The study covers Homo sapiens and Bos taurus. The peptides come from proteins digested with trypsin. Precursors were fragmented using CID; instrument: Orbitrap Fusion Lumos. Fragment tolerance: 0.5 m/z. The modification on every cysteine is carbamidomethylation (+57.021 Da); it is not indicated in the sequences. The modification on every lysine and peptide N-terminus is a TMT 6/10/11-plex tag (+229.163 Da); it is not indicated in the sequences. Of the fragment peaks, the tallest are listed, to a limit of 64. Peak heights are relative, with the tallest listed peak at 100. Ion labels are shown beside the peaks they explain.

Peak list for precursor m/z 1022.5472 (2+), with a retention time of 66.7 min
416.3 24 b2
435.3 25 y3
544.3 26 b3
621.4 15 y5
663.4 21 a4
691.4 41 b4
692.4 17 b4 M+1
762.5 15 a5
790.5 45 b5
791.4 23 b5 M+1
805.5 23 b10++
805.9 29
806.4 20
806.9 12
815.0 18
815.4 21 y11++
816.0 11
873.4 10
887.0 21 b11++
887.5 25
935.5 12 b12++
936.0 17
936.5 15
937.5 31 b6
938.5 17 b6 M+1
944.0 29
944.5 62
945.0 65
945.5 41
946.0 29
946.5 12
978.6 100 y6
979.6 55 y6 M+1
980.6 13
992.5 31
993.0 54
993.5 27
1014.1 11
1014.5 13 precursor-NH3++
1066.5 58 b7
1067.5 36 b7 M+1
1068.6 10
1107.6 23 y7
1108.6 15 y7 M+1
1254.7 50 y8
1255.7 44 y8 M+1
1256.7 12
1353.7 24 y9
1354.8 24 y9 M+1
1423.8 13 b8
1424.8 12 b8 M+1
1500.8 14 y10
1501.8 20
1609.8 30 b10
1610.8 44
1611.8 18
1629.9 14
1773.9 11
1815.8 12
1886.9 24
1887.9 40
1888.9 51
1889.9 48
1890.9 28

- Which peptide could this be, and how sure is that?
  GEQFVFEKGEYPR
Reliability: 0.99

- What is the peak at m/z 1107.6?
  The m/z 1107.6 peak is y7, meaning the last 7 residues (EKGEYPR), charge 1+.

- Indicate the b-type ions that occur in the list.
  b2, b3, b4, b5, b6, b7, b8, b10, b11 and b12.

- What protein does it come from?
  Beta-crystallin B2 (CRYBB2, P43320, Homo sapiens), residues 69 to 81 (other genes whose proteins hold it: 1).